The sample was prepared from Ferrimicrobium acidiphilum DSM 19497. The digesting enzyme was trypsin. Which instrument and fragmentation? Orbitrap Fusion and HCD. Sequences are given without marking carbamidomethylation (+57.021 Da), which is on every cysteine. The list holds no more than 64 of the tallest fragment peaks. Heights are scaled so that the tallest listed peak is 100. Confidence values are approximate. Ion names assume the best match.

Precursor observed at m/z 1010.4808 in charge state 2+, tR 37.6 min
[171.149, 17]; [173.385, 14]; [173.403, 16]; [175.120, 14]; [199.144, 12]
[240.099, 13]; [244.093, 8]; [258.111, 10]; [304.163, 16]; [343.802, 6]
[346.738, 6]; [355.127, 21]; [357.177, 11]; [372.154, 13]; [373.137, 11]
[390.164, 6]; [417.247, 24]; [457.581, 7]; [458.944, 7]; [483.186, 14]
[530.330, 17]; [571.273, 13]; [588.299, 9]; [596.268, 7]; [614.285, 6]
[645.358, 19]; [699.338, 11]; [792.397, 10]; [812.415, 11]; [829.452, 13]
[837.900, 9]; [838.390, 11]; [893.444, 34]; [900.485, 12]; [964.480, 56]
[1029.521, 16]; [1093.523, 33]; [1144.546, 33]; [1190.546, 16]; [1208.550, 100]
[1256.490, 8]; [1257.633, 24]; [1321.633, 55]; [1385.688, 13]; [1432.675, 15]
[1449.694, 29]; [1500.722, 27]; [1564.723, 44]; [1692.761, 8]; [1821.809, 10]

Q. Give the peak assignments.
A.
mz,ion
171.149,a2
175.120,y1
199.144,b2
240.099,internal EQ-H2O
244.093,internal QD
258.111,internal EQ
304.163,y2
355.127,internal EQD-H2O
357.177,internal VEQ
372.154,internal QDQ
373.137,internal EQD
417.247,y3
530.330,y4
571.273,b5
596.268,y10-NH3 2+
645.358,y5
699.338,b6
792.397,y6
812.415,b7
838.390,y14-NH3 2+
893.444,y7
900.485,y8-CH4SO
964.480,y8
1029.521,y9-CH4SO
1093.523,y9
1144.546,y10-CH4SO
1190.546,y10-H2O
1208.550,y10
1257.633,y11-CH4SO
1321.633,y11
1385.688,y12-CH4SO
1432.675,y12-NH3
1449.694,y12
1500.722,y13-CH4SO
1564.723,y13
1821.809,y15

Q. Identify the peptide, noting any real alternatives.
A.
  VVEQDQLDEATM(+15.99)DLLER	99%

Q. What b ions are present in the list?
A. b2, b5, b6 and b7.

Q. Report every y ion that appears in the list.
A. y1, y2, y3, y4, y5, y6, y7, y8, y9, y10, y11, y12, y13 and y15.

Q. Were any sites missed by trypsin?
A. No, none.